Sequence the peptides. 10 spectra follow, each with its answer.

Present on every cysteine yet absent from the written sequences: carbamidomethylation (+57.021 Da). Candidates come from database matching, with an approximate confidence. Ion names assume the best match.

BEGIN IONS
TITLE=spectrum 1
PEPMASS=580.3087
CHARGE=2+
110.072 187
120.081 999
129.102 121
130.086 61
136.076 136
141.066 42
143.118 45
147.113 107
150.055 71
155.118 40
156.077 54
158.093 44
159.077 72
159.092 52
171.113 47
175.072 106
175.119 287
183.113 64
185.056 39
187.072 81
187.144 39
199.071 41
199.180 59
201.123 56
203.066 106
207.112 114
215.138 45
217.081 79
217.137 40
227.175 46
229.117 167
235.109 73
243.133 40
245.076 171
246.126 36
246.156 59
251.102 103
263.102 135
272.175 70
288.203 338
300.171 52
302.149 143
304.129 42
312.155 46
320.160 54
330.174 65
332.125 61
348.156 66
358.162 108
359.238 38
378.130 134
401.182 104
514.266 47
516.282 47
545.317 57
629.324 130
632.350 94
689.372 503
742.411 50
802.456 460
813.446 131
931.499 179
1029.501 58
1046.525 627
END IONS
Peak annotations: 158.09 (y1-NH3) | 159.09 (Imm-W) | 175.12 (y1) | 201.12 (a2) | 229.12 (b2) | 246.16 (y2) | 358.16 (b3) | 359.24 (y3) | 545.32 (y4) | 632.35 (y5) | 689.37 (y6) | 802.46 (y7) | 931.50 (y8) | 1029.50 (y9-NH3) | 1046.53 (y9)
Peptide matches:
* IN[Deamidated]ELGSWLAR | very strong, 99%
PTMs: deamidation on N2 | Precursor error: -0.4 ppm | Taxon: Spodoptera frugiperda | Neutral mass: 1158.603 Da | Stretches of unproven order: none

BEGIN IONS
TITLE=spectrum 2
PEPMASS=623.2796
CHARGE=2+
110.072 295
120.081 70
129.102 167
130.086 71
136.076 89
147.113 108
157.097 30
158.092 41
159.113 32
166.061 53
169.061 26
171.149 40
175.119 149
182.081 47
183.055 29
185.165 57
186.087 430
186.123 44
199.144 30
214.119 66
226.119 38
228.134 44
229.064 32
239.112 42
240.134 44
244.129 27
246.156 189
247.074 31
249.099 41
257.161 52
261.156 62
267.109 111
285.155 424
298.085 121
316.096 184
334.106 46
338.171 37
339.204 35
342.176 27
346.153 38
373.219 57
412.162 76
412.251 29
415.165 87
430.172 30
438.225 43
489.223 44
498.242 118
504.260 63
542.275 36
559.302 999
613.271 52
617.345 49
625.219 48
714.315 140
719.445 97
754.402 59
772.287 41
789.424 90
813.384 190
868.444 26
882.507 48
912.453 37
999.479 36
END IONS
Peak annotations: 110.07 (Imm-H) | 158.09 (y1-NH3) | 175.12 (y1) | 229.06 (b2-H2O) | 246.16 (y2) | 247.07 (b2) | 316.10 (b3-H2O) | 334.11 (b3) | 415.17 (b4-H2O) | 498.24 (y4) | 613.27 (y5) | 714.32 (y6) | 813.38 (y7) | 912.45 (y8) | 999.48 (y9)
Peptide matches:
* [Formyl]-MSSVVTDHDAR | strong, 85%
PTMs: formylation on the N-terminus | Precursor error: -0.7 ppm | Taxon: Spodoptera frugiperda | Neutral mass: 1244.545 Da | Stretches of unproven order: M1-S2, H8-D9

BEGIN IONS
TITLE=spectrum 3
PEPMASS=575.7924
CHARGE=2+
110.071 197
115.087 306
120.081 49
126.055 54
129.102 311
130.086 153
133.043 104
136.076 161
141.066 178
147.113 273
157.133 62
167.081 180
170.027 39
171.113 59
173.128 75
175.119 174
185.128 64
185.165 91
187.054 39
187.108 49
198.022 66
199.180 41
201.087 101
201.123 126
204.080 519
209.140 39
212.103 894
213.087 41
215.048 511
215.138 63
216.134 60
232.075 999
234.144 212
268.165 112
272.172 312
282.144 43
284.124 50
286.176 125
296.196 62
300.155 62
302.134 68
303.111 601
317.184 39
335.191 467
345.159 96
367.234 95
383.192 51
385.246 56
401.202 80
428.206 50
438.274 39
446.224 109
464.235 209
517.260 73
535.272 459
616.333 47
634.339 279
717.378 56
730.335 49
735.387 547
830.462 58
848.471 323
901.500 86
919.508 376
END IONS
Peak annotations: 129.10 (y1-H2O) | 130.09 (y1-NH3) | 133.04 (Imm-C(cam)) | 147.11 (y1) | 157.13 (internal-AL-CO) | 171.11 (internal-VA) | 173.13 (internal-TV-CO) | 185.13 (internal-AL) | 201.09 (internal-AE) | 201.12 (internal-TV) | 204.08 (a2) | 215.14 (internal-LT) | 216.13 (y2-H2O) | 232.08 (b2) | 234.14 (y2) | 268.17 (internal-ALT-H2O) | 282.14 (internal-VAE-H2O) | 284.12 (internal-AET-H2O) | 286.18 (internal-ALT) | 300.16 (internal-VAE) | 302.13 (internal-AET) | 303.11 (b3) | 317.18 (y3-H2O) | 335.19 (y3) | 345.16 (internal-CAL) | 385.25 (internal-ALTV) | 401.20 (internal-TVAE) | 446.22 (y4-H2O) | 464.24 (y4) | 517.26 (y5-H2O) | 535.27 (y5) | 616.33 (y6-H2O) | 634.34 (y6) | 717.38 (y7-H2O) | 735.39 (y7) | 830.46 (y8-H2O) | 848.47 (y8) | 901.50 (y9-H2O) | 919.51 (y9)
Peptide matches:
* ACALTVAETSK | very strong, 99%
PTMs: only the fixed ones | Precursor error: +0.2 ppm | Neutral mass: 1149.570 Da | Stretches of unproven order: A1-C2

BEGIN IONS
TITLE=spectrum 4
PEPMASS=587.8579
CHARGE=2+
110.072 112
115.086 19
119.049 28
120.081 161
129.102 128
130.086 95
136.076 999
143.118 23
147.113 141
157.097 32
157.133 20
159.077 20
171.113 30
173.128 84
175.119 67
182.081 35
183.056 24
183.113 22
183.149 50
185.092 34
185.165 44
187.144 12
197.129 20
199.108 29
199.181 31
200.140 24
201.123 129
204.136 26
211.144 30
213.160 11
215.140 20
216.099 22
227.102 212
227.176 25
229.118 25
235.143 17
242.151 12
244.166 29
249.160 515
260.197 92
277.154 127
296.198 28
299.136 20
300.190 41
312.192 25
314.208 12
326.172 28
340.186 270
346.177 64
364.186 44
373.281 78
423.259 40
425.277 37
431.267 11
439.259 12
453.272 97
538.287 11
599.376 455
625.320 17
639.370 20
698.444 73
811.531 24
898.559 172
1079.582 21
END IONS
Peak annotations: 129.10 (y1-H2O) | 130.09 (y1-NH3) | 136.08 (Imm-Y) | 147.11 (y1) | 173.13 (internal-LS-CO) | 183.11 (internal-LS-H2O) | 185.17 (internal-LV-CO) | 197.13 (internal-VP) | 199.11 (internal-PE-CO) | 199.18 (internal-IL-CO) | 201.12 (internal-LS) | 213.16 (internal-LV) | 227.10 (internal-PE) | 227.18 (internal-IL) | 249.16 (a2) | 260.20 (y2) | 277.15 (b2) | 296.20 (internal-LSL-H2O) | 300.19 (y5²⁺) | 314.21 (internal-LSL) | 326.17 (internal-VPE) | 340.19 (internal-PEI) | 346.18 (b3-H2O) | 364.19 (b3) | 373.28 (y3) | 453.27 (internal-PEIL) | 599.38 (y5) | 698.44 (y6) | 811.53 (y7) | 898.56 (y8)
Peptide matches:
* YLSLVPEILK | very strong, 99%
PTMs: none | Precursor error: +0.3 ppm | Neutral mass: 1173.701 Da | Stretches of unproven order: Y1-L2, P6-E7

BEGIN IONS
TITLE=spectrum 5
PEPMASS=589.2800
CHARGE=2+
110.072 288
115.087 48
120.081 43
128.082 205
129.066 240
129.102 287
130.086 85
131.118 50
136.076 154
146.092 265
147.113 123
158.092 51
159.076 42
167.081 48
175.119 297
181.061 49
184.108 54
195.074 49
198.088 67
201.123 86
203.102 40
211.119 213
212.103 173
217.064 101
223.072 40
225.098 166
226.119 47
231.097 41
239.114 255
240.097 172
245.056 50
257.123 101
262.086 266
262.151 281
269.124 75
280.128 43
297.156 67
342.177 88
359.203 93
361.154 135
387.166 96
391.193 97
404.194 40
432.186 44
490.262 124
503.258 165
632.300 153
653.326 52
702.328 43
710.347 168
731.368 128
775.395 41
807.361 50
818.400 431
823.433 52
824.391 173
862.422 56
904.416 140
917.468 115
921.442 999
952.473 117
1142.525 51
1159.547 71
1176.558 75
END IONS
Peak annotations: 136.08 (Imm-Y) | 158.09 (y1-NH3) | 175.12 (y1) | 239.11 (b2-H2O) | 240.10 (b2-NH3) | 257.12 (b2) | 262.15 (y2) | 269.12 (internal-PNG) | 391.19 (y3) | 432.19 (internal-PNGY) | 490.26 (y4) | 653.33 (y5) | 710.35 (y6) | 807.36 (y7-NH3) | 824.39 (y7) | 904.42 (y8-NH3) | 921.44 (y8)
Peptide matches:
* QQPNGYVESR | strong, 90%
PTMs: none | Precursor error: -5.9 ppm | Neutral mass: 1176.545 Da | Stretches of unproven order: none

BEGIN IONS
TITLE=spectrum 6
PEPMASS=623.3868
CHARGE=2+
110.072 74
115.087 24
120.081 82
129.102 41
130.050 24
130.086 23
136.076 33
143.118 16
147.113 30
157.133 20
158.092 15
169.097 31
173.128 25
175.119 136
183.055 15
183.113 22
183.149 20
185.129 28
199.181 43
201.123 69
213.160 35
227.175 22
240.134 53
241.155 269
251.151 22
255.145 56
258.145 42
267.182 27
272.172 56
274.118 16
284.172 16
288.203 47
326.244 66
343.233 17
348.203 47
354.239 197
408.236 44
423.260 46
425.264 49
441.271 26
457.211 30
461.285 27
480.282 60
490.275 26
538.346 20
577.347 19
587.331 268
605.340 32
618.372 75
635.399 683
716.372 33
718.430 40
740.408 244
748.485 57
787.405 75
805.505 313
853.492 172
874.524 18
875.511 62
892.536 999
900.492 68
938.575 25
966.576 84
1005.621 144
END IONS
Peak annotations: 110.07 (Imm-H) | 158.09 (y1-NH3) | 173.13 (internal-IS-CO) | 175.12 (y1) | 183.11 (internal-IS-H2O) | 199.18 (internal-LI-CO) | 201.12 (internal-IS) | 213.16 (a2) | 227.18 (internal-LI) | 240.13 (internal-ISG-H2O) | 241.16 (b2) | 251.15 (internal-LH) | 258.15 (internal-ISG) | 288.20 (y2) | 326.24 (a3) | 348.20 (internal-PLH) | 354.24 (b3) | 408.24 (y3-NH3) | 423.26 (b4-H2O) | 425.26 (y3) | 441.27 (b4) | 461.29 (internal-LPLH) | 480.28 (b5-H2O) | 538.35 (y4) | 618.37 (y5-NH3) | 635.40 (y5) | 748.49 (y6) | 805.51 (y7) | 874.52 (y8-H2O) | 875.51 (y8-NH3) | 892.54 (y8) | 1005.62 (y9)
Peptide matches:
* [Formyl]-VLISGLPLHIR | strong, 90%
PTMs: formylation on the N-terminus | Precursor error: -1.2 ppm | Neutral mass: 1244.759 Da | Stretches of unproven order: V1-L2

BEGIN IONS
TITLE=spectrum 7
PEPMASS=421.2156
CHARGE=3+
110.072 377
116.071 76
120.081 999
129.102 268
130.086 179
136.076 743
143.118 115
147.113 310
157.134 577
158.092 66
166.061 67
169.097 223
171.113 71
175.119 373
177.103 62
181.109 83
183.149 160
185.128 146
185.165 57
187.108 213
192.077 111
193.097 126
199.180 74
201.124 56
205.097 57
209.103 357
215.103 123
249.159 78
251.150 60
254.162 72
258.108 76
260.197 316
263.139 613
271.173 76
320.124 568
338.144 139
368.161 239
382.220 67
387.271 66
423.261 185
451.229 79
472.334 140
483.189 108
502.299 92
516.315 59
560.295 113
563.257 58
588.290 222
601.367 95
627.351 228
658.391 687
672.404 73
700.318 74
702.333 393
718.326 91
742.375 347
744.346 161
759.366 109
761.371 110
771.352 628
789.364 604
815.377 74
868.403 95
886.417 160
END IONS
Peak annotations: 110.07 (Imm-H) | 120.08 (Imm-F) | 181.11 (a2) | 209.10 (b2) | 263.14 (y2) | 338.14 (b3) | 451.23 (b4) | 560.30 (a5) | 588.29 (b5) | 702.33 (b6) | 761.37 (a7) | 771.35 (b7-H2O) | 789.36 (b7) | 868.40 (b8-H2O) | 886.42 (b8)
Peptide matches:
* AHELHNSPLPF | very strong, 99%
PTMs: none | Precursor error: -0.1 ppm | Neutral mass: 1260.625 Da | Stretches of unproven order: A1-H2, P10-F11

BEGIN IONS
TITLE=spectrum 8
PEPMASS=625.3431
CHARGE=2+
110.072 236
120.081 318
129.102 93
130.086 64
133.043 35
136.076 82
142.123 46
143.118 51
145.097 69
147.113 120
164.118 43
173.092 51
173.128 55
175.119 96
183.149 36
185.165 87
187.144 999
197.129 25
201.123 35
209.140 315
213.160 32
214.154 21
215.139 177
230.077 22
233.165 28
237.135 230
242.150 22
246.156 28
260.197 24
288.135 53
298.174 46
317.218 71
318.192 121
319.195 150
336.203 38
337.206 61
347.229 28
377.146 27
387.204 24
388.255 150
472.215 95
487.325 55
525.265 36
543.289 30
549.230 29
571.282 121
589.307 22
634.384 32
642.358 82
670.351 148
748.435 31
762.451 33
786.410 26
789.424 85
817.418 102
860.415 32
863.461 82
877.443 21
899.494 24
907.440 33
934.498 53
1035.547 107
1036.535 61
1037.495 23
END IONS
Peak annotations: 120.08 (Imm-F) | 129.10 (y1-H2O) | 130.09 (y1-NH3) | 145.10 (internal-TA-CO) | 147.11 (y1) | 173.09 (internal-TA) | 187.14 (a2) | 197.13 (b2-H2O) | 215.14 (b2) | 230.08 (internal-DN) | 242.15 (internal-AGL) | 260.20 (y2) | 298.17 (b3-H2O) | 317.22 (y3) | 377.15 (internal-DNF) | 388.26 (y4) | 487.33 (y5) | 748.44 (y7) | 863.46 (y8) | 934.50 (y9) | 1035.55 (y10)
Peptide matches:
* TITADNFVAGLK | very strong, 99%
PTMs: none | Precursor error: +0.2 ppm | Neutral mass: 1248.672 Da | Stretches of unproven order: T1-I2, N6-F7

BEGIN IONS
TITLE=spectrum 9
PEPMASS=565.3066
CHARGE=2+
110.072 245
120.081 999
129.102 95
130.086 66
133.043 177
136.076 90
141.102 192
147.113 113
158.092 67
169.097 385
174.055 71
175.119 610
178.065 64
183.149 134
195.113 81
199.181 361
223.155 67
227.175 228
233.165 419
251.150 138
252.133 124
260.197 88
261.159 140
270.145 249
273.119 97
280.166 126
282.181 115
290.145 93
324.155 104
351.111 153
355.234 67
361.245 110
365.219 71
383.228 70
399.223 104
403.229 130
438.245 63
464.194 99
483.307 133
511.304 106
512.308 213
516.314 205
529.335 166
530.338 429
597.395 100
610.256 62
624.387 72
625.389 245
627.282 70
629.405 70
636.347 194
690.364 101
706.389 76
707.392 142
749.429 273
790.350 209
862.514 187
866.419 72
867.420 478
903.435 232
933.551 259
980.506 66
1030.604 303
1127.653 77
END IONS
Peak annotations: 120.08 (Imm-F) | 136.08 (Imm-Y) | 158.09 (y1-NH3) | 175.12 (y1) | 199.18 (a2) | 227.18 (b2) | 273.12 (y2-NH3) | 290.15 (y2) | 610.26 (y4-NH3) | 627.28 (y4) | 790.35 (y5) | 903.44 (y6)
Peptide matches:
* ILIYW[Trp->Kynurenin]FDR | strong, 90%
PTMs: oxidation to kynurenine on W5 | Precursor error: +1.7 ppm | Taxon: Spodoptera frugiperda | Neutral mass: 1128.599 Da | Stretches of unproven order: W5-F6

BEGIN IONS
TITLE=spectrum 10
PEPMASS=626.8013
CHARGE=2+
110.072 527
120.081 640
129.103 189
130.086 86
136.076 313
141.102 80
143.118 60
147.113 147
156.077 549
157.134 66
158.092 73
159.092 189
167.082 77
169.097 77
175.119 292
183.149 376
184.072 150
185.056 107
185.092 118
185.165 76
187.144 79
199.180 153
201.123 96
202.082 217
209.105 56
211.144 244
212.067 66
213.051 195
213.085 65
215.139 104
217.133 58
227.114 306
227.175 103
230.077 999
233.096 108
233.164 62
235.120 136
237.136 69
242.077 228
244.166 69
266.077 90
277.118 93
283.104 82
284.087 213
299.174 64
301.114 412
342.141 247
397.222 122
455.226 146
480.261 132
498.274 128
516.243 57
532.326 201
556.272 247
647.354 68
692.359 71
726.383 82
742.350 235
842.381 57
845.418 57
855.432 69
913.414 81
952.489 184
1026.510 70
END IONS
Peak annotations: 110.07 (Imm-H) | 141.10 (internal-AP-CO) | 156.08 (y1) | 159.09 (Imm-W) | 169.10 (internal-AP) | 183.15 (internal-PL-CO) | 187.14 (internal-TI-CO) | 202.08 (a2) | 209.11 (y2-H2O) | 211.14 (internal-PL) | 212.07 (b2-H2O) | 213.05 (b2-NH3) | 215.14 (internal-TI) | 227.11 (y2) | 230.08 (b2) | 283.10 (b3-H2O) | 284.09 (b3-NH3) | 301.11 (b3) | 342.14 (y3) | 397.22 (internal-PLW) | 455.23 (y4) | 498.27 (internal-PLWT) | 516.24 (internal-WTID) | 556.27 (y5) | 726.38 (internal-PLWTID) | 742.35 (y6) | 855.43 (y7) | 952.49 (y8)
Peptide matches:
* NDAPLWTIDAH | very strong, 99%
PTMs: none | Precursor error: -0.3 ppm | Taxon: Spodoptera frugiperda | Neutral mass: 1251.588 Da | Stretches of unproven order: N1-D2

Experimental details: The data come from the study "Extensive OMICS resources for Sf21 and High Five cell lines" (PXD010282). The study's record names Spodoptera frugiperda and Trichoplusia ni. Protease for the digest: trypsin. Where isotope peaks gave a fragment's charge, it was converted to its singly charged m/z.